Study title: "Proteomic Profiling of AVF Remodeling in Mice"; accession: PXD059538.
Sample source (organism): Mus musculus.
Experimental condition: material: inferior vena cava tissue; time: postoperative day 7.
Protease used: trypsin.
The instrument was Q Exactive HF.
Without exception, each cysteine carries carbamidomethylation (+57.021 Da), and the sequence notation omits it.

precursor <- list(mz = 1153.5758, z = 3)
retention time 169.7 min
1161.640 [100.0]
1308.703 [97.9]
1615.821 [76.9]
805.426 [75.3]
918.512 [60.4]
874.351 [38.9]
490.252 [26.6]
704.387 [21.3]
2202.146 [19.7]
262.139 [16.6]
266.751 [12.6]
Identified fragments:
1161.640: y11
1308.703: y12
1615.821: y15
805.426: y7
918.512: y8
874.351: b8
490.252: y4
704.387: y6
262.139: y2
Peptide: MEDGDVNILQTLSGEQIGSYFGSVLTTIDIDK
ID confidence: 90%
Runners-up: none
Modified residues: none; Formula: C150H240N36O55S; Theoretical neutral mass: 3457.6810 Da; Precursor error: +7.1 ppm; Share of listed intensity explained: 94%; Backbone bonds with an ion: 9 of 31; Organism: Mus musculus; Measured neutral mass: 3457.706 Da; Order taken from the database: M1-I8, L9-I17, G18-Y20, G22-V24, T27-I28, D29-I30, D31-K32